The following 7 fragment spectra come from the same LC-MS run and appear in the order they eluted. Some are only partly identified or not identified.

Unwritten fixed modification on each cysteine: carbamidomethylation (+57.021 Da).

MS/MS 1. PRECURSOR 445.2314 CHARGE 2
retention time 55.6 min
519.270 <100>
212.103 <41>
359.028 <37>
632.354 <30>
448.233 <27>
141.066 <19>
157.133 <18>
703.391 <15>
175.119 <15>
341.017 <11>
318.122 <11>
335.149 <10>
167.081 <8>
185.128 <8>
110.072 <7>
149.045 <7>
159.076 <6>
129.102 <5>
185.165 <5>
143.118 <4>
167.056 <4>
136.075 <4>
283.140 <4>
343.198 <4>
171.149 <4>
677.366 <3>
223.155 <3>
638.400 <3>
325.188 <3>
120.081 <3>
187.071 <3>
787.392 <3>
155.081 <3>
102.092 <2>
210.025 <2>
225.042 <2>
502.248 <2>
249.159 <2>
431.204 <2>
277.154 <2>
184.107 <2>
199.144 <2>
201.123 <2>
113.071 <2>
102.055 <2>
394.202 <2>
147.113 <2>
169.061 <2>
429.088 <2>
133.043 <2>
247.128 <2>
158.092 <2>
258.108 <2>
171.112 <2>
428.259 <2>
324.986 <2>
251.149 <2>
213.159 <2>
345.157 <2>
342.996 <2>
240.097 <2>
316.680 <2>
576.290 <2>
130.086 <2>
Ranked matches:
1. [Formyl]-GTAIAICR 80%
2. GT[Formyl]AIAICR 10%
Annotated peaks, assuming the first: 133.04 is immonium C(cam) | 157.13 is internal-AI-CO | 158.09 is y1-NH3 | 159.08 is a2 | 169.06 is b2-H2O | 175.12 is y1 | 185.13 is internal-AI | 187.07 is b2 | 240.10 is b3-H2O | 258.11 is b3 | 316.68 is y5^2+ | 318.12 is y2-NH3 | 335.15 is y2 | 345.16 is internal-AIC | 431.20 is y3-NH3 | 448.23 is y3 | 502.25 is y4-NH3 | 519.27 is y4 | 632.35 is y5 | 703.39 is y6

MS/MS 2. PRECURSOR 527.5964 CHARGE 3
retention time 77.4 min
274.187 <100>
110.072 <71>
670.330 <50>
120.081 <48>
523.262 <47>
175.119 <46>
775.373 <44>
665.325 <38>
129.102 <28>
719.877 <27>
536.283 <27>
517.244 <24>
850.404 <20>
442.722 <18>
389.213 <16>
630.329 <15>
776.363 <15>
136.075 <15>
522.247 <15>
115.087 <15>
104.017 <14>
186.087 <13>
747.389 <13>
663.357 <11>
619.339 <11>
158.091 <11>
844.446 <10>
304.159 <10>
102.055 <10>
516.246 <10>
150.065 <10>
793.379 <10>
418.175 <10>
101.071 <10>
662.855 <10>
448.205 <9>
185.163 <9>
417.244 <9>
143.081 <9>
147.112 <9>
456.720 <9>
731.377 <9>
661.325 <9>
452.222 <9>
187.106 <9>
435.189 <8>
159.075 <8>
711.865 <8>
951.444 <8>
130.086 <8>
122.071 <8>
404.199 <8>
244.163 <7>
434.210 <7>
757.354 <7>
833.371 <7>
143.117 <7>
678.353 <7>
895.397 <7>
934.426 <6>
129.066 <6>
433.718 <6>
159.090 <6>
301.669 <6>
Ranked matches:
1. CK[Methyl]DVLTGQEFDVR 50%
2. CKD[Methyl]VLTGQEFDVR 40%
Annotated peaks, assuming the first: 101.07 is immonium Q | 102.06 is immonium E | 120.08 is immonium F | 158.09 is y1-NH3 | 159.08 is internal-TG | 175.12 is y1 | 186.09 is internal-GQ | 274.19 is y2 | 389.21 is y3 | 418.18 is b3 | 517.24 is b4 | 536.28 is y4 | 630.33 is b5 | 665.33 is y5 | 731.38 is b6 | 775.37 is y6-H2O | 776.36 is y6-NH3 | 793.38 is y6 | 833.37 is y7-NH3 | 850.40 is y7 | 934.43 is y8-NH3 | 951.44 is y8

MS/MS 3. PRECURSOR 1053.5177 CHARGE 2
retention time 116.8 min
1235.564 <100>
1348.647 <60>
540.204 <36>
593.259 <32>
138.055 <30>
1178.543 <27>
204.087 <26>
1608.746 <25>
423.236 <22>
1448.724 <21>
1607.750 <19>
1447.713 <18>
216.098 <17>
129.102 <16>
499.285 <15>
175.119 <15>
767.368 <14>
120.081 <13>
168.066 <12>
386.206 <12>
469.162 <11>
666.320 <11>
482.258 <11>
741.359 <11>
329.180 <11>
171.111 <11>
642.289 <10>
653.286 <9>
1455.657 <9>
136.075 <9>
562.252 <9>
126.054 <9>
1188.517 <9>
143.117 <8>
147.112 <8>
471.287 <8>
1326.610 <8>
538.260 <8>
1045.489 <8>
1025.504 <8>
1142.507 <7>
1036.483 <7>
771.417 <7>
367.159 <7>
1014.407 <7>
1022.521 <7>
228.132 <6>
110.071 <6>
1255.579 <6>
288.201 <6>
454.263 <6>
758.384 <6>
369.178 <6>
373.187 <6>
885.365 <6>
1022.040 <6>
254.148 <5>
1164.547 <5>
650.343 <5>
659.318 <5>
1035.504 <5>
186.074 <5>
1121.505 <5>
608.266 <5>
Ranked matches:
1. GITNLCVIGGD[Dehydrated]GSLTGADTFR 65%
2. GITNLCVIGGDGS[Dehydrated]LTGADTFR 20%
Annotated peaks, assuming the first: 120.08 is immonium F | 143.12 is a2 | 171.11 is b2 | 175.12 is y1 | 216.10 is internal-TN | 228.13 is internal-NL | 254.15 is b3-H2O | 329.18 is internal-ITN | 369.18 is b4-NH3 | 386.21 is b4 | 423.24 is y3 | 482.26 is b5-NH3 | 499.29 is b5 | 538.26 is y4 | 642.29 is b6-NH3 | 659.32 is b6 | 666.32 is y6 | 741.36 is b7-NH3 | 758.38 is b7 | 767.37 is y7 | 1121.51 is y11 | 1178.54 is y12 | 1235.56 is y13 | 1348.65 is y14 | 1447.71 is y15 | 1448.72 is y15 isotope | 1607.75 is y16 | 1608.75 is y16 isotope

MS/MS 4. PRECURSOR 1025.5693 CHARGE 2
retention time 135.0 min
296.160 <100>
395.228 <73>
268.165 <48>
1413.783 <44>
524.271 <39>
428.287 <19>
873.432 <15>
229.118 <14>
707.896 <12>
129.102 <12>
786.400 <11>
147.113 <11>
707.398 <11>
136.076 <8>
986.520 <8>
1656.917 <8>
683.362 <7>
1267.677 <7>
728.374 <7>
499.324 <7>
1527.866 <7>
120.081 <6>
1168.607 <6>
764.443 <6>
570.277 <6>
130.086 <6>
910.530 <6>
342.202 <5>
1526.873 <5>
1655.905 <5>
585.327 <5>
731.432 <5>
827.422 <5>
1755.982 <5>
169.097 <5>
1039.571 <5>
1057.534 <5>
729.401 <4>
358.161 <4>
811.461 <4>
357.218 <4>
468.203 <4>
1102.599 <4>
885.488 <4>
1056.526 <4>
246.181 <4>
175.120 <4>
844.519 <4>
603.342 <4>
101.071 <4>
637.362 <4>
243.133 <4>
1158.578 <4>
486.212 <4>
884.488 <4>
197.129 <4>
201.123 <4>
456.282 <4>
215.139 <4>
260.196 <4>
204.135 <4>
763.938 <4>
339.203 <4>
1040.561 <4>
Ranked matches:
1. [Formyl]-PGIVELPTLEELKVEEVK 90%
Annotated peaks: 129.10 is y1-H2O | 130.09 is y1-NH3 | 147.11 is y1 | 197.13 is internal-TL-H2O | 201.12 is internal-VE-CO | 215.14 is internal-TL | 229.12 is internal-VE | 243.13 is internal-EL | 246.18 is y2 | 268.17 is a3 | 296.16 is b3 | 342.20 is internal-IVE | 358.16 is internal-VEE | 395.23 is b4 | 524.27 is b5 | 570.28 is internal-PTLEE | 585.33 is y5-H2O | 683.36 is internal-PTLEEL | 707.40 is y12^2+ | 707.90 is y12^2+ isotope | 731.43 is y6 | 763.94 is y13^2+ | 764.44 is y13^2+ isotope | 844.52 is y7 | 1102.60 is y9 | 1413.78 is y12 | 1526.87 is y13 | 1527.87 is y13 isotope | 1655.91 is y14 | 1656.92 is y14 isotope

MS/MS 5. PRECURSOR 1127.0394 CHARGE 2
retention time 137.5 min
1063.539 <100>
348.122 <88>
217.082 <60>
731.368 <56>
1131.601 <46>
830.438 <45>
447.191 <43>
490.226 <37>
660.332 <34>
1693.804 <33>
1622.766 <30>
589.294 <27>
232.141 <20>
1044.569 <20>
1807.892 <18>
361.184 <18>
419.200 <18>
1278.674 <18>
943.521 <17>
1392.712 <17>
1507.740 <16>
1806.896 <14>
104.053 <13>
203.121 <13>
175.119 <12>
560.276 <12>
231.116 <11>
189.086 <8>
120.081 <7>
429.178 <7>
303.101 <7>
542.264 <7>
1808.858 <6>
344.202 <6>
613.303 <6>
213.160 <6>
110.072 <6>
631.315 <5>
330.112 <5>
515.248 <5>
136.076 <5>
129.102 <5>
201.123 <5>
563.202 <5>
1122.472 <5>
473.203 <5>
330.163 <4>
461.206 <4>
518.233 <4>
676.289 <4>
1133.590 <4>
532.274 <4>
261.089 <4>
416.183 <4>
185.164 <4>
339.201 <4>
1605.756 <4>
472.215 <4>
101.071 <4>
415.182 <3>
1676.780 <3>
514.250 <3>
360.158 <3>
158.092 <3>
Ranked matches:
1. SEMVLADDNFSTIVAAVEEGR 99%
Annotated peaks: 104.05 is immonium M | 120.08 is immonium F | 158.09 is y1-NH3 | 175.12 is y1 | 185.16 is internal-VL-CO | 189.09 is a2 | 203.12 is internal-MV-CO | 213.16 is internal-VL | 217.08 is b2 | 231.12 is internal-MV | 232.14 is y2 | 261.09 is internal-EM | 330.11 is b3-H2O | 344.20 is internal-MVL | 348.12 is b3 | 360.16 is internal-EMV | 361.18 is y3 | 415.18 is internal-LADD | 429.18 is b4-H2O | 447.19 is b4 | 472.22 is y4-H2O | 473.20 is y4-NH3 | 490.23 is y4 | 542.26 is b5-H2O | 560.28 is b5 | 589.29 is y5 | 613.30 is b6-H2O | 631.32 is b6 | 660.33 is y6 | 731.37 is y7 | 830.44 is y8 | 943.52 is y9 | 1044.57 is y10 | 1122.47 is b10 | 1131.60 is y11 | 1278.67 is y12 | 1392.71 is y13 | 1507.74 is y14 | 1622.77 is y15 | 1676.78 is y16-NH3 | 1693.80 is y16 | 1806.90 is y17 | 1807.89 is y17 isotope

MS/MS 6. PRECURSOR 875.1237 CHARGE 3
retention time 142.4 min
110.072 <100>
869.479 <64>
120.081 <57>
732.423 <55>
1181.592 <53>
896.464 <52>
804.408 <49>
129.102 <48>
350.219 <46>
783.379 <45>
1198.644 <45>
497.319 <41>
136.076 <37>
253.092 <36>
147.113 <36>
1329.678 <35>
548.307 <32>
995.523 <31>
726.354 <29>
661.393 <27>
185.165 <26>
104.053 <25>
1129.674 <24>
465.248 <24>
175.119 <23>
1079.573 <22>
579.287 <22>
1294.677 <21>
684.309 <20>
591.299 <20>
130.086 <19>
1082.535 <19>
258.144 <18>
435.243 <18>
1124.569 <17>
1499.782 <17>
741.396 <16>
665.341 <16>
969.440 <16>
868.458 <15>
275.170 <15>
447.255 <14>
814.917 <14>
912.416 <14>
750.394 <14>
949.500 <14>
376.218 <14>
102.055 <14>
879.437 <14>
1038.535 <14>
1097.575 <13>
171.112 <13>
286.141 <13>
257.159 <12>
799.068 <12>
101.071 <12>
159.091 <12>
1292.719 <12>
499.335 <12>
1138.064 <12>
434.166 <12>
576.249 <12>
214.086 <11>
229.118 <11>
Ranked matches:
1. VIHDNFGIVEGLMTT[Formyl]VHAITATQK 75%
2. VIHDNFGIVEGLMT[Formyl]TVHAITATQK 10%
Annotated peaks, assuming the first: 101.07 is immonium Q | 102.06 is immonium E | 104.05 is immonium M | 110.07 is immonium H | 120.08 is immonium F | 129.10 is y1-H2O | 130.09 is y1-NH3 | 147.11 is y1 | 171.11 is internal-GI | 185.17 is a2 | 229.12 is internal-VE | 253.09 is internal-HD | 257.16 is y2-H2O | 258.14 is y2-NH3 | 275.17 is y2 | 286.14 is internal-VEG | 350.22 is b3 | 376.22 is y3 | 434.17 is internal-DNFG | 435.24 is y8^2+ | 447.26 is y4 | 465.25 is b4 | 548.31 is y5 | 579.29 is b5 | 591.30 is b11^2+ | 661.39 is y6 | 665.34 is y12^2+ | 726.35 is b6 | 732.42 is y7 | 741.40 is y14-H2O^2+ | 750.39 is y14^2+ | 783.38 is b7 | 804.41 is y22^3+ | 814.92 is y15^2+ | 869.48 is y8 | 879.44 is b8-NH3 | 896.46 is b8 | 949.50 is y18^2+ | 995.52 is b9 | 1038.54 is b19^2+ | 1079.57 is y10-H2O | 1097.58 is y10 | 1124.57 is b10 | 1181.59 is b11 | 1198.64 is y11 | 1294.68 is b12 | 1329.68 is y12 | 1499.78 is y14

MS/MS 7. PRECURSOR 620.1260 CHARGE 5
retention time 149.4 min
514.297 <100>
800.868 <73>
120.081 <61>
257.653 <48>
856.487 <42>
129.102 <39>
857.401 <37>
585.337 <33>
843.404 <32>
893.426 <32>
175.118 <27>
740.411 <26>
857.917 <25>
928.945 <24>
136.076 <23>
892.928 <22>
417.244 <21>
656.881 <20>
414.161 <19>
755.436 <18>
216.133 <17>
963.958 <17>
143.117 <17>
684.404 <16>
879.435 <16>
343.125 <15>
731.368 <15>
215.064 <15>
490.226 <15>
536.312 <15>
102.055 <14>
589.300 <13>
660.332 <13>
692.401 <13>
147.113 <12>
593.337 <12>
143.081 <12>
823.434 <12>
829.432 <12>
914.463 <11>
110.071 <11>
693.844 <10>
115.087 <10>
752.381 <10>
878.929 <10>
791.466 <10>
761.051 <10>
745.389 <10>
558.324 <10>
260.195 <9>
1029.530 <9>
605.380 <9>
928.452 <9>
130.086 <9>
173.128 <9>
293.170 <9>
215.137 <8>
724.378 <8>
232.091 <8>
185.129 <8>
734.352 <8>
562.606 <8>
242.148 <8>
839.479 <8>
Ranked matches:
1. GDQALS[Phospho]FLKDFLAGGIAAAVSKTAVAPIER 70%
Annotated peaks: 102.06 is immonium E | 115.09 is internal-AA-CO | 120.08 is immonium F | 143.08 is internal-AA | 175.12 is y1 | 185.13 is internal-AL | 216.13 is internal-SK | 242.15 is internal-LAG | 257.65 is y4^2+ | 293.17 is y5^2+ | 417.24 is y3 | 514.30 is y4 | 536.31 is y10^2+ | 585.34 is y5 | 656.88 is y13^2+ | 684.40 is y6 | 692.40 is y14^2+ | 755.44 is y7 | 800.87 is b15^2+ | 856.49 is y8 | 857.40 is b16^2+ | 892.93 is b17^2+ | 893.43 is b17^2+ isotope | 928.45 is b18^2+ | 963.96 is b19^2+

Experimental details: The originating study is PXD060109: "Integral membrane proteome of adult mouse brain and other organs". Taxon: Mus musculus. Sample details: genotype: wild type; material: skeletal muscle; extract: integral membrane fraction (carbonate-extracted); time: adult. The protease used was trypsin.